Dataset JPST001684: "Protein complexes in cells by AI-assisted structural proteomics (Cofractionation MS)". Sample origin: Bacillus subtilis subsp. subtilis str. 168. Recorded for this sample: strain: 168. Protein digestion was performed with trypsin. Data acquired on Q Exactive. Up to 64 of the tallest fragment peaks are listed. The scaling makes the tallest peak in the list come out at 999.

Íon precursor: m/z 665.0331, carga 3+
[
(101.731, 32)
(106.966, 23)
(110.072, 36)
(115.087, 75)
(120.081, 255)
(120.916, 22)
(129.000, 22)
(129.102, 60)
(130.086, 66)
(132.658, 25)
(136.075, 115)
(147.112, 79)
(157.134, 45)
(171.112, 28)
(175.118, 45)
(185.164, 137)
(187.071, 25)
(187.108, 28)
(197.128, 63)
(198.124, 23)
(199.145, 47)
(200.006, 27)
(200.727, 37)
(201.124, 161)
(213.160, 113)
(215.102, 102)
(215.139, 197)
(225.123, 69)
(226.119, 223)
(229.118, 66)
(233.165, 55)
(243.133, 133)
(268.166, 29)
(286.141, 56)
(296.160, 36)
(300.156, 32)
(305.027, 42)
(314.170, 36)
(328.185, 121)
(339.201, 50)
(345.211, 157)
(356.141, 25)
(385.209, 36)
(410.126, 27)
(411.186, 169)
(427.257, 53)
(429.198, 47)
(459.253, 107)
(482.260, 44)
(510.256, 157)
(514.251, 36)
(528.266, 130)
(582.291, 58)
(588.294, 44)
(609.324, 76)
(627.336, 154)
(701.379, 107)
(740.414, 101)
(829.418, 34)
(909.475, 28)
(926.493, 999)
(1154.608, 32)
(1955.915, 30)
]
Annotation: 926.493 y8, 226.119 int. PQ, 215.139 a2, 411.186 b4-H2O, 201.124 int. DI-CO, 345.211 y3, 510.256 b5-H2O, 627.336 b6, 185.164 int. VL-CO, 243.133 b2, 528.266 b5, 328.185 y3-NH3, 213.160 int. VL, 459.253 y4, 701.379 y6, 215.102 int. DV, 740.414 b7, 147.112 y1, 609.324 b6-H2O, 225.123 b2-H2O, 229.118 int. DI, 130.086 y1-NH3, 129.102 y1-H2O, 582.291 int. PQLEN, 286.141 y5-NH3++, 427.257 int. DVVL, 339.201 int. IPQ, 199.145 int. VV, 429.198 b4, 588.294 y5, 296.160 b3-H2O, 314.170 b3, 385.209 int. ADVV, 300.156 int. LAD, 1154.608 y10, 187.108 int. DV-CO, 909.475 y8-NH3, 187.071 int. AD, 198.124 int. PQ-CO
First choice: ELADVVLVDIPQLENPTK
Est. probability: 0.99
Modifications: none; Elemental formula: C89H149N21O30; Mass error: -0.2 ppm; Share of listed intensity explained: 79%; Bond coverage: 13 of 17; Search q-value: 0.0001; Protein: Malate dehydrogenase (mdh, P49814); Protein positions: 28-45; Organism: Bacillus subtilis; Neutral mass: 1992.077 Da; Order not shown by the fragments: E1-L2, D9-I10, P11-Q12, P16-T17